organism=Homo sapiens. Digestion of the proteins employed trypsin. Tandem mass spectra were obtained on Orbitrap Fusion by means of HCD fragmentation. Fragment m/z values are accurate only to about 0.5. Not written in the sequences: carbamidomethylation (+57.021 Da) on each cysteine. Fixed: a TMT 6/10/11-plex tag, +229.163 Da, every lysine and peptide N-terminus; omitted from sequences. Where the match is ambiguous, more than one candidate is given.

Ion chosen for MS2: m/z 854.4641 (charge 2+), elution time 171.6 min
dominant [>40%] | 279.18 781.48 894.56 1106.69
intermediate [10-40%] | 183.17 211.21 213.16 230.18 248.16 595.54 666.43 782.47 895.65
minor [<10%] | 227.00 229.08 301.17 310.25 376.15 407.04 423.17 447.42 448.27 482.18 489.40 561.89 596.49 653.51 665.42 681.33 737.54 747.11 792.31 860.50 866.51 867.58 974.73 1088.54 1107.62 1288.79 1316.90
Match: AFFADLPDPLIPY (0.99)
Formula: C82[13C]4H123N14[15N]O21; Calculated mass: 1706.9123 Da; Error: +0.8 ppm; Source protein: Rho GTPase-activating protein 5 (ARHGAP5, Q13017); Position in protein: 1336-1348; Neutral mass: 1706.914 Da; Residues the ladder does not order: P7-D8, P9-L10, P12-Y13
Assigned peaks: y2+ 279.18; b1+ 301.17; b3+ 595.54; b4+ 666.43; b5+ 781.48; b6+ 894.56; b8+ 1106.69; b10+ 1316.90; b8-H2O+ 1088.54; a6+ 866.51; a10+ 1288.79; b3+ iso1 596.49; b5+ iso1 782.47; b6+ iso1 895.65; b8+ iso1 1107.62